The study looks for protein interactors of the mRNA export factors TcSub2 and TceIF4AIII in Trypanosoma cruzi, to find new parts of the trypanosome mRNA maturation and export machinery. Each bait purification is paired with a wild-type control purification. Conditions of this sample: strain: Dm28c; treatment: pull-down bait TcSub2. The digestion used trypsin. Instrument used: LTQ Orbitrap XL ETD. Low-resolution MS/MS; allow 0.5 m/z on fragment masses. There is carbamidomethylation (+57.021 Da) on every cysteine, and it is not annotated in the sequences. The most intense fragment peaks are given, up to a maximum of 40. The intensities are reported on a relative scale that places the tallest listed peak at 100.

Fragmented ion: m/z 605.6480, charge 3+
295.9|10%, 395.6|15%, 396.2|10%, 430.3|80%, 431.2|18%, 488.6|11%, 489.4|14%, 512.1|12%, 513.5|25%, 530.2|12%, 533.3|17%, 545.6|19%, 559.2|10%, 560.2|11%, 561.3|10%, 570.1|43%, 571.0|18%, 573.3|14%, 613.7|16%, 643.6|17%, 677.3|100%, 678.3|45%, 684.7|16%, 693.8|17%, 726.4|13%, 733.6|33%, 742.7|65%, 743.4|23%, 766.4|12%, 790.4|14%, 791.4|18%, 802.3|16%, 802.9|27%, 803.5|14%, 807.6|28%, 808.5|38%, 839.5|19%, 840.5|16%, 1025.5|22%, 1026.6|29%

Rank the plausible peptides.
VTMPTPVLWLSCPTGR
Probability: 0.99

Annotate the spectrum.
[(430.3, "y4"), (295.9, "y5(2+) +C"), (677.3, "y6 +S"), (790.4, "y7 +L"), (488.6, "y8(2+) +W"), (545.6, "y9(2+) +L"), (643.6, "y11(2+) +PV"), (742.7, "y13(2+) +PT"), (530.2, "b5"), (726.4, "b7 +PV"), (839.5, "b8 +L"), (1025.5, "b9 +W"), (513.5, "b9(2+)"), (570.1, "b10(2+) +L"), (613.7, "b11(2+) +S"), (573.3, "y5-NH3"), (693.8, "y12(2+) or b12(2+)"), (431.2, "y4 13C"), (678.3, "y6 13C")]

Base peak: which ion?
m/z 677.3: y6, the last 6 residues (SCPTGR), charge 1+.

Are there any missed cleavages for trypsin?
None were missed.